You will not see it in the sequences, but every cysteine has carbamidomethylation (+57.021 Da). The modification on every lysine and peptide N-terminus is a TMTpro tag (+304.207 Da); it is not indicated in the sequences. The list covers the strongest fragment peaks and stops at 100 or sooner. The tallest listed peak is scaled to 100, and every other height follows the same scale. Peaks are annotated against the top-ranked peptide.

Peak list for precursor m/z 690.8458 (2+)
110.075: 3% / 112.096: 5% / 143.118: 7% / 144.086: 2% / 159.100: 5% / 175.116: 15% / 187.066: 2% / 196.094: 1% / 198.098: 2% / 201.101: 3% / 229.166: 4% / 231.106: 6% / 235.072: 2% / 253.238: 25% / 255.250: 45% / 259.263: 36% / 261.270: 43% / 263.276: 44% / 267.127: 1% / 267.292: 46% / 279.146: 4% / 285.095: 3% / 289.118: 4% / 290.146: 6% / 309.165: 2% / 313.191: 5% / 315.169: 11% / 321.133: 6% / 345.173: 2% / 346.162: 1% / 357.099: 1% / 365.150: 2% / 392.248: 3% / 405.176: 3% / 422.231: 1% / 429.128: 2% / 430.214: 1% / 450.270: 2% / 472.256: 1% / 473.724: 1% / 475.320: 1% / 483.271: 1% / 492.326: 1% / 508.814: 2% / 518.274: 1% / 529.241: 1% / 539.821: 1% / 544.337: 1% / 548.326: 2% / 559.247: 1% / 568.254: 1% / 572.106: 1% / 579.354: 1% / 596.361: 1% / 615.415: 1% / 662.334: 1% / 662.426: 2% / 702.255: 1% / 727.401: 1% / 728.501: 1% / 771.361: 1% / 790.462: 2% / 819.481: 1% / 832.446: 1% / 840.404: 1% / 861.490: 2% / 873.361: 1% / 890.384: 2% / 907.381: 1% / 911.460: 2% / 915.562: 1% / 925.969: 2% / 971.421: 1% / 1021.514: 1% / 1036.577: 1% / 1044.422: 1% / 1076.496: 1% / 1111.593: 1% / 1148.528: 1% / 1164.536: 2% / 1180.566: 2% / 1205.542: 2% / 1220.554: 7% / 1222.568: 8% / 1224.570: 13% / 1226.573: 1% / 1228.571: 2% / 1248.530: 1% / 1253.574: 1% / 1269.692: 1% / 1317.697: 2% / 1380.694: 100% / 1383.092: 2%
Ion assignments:
m/z 175.116: y1
m/z 290.146: y2
m/z 405.176: y3
m/z 890.384: y8
m/z 392.248: b1
m/z 548.326: b3
m/z 790.462: b5
m/z 861.490: b6
m/z 702.255: y6-H2O
m/z 873.361: y8-NH3
m/z 1380.694: precursor
Possible sequences:
1. SVGIEADDDR | moderate
Measured neutral mass: 1379.677 Da

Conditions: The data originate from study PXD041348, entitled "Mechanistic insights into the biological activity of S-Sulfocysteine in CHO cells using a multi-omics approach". The specimen is from Cricetulus griseus. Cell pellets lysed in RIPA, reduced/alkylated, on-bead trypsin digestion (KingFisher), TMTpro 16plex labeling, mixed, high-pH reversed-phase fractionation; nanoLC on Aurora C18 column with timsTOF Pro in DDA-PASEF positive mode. Proteins were proteolysed with trypsin. Source instrument: timsTOF Pro.